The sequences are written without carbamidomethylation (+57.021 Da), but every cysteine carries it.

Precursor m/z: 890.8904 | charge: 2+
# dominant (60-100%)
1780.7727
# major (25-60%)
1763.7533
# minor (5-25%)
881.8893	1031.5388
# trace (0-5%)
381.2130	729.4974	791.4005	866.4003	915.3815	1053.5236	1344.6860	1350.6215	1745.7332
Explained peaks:
381.21	y_3
866.40	y_8
881.89	p-H2O++
915.38	b_7
1780.77	p
Ranked matches:
1) QEEERQDGGQNESFK	tentative, 60%
Neutral mass: 1779.766 Da

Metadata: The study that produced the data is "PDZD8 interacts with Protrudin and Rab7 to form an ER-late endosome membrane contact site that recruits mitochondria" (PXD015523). The sample material stems from Homo sapiens. Sample details: strain: HCT116; material: cells; treatment: DSP crosslinking; extract: immunoprecipitation, on-bead tryptic digest. The digesting enzyme was trypsin. MS used: Q Exactive Plus. Processing: isotope clusters collapsed and converted to charge 1; other peaks left as measured.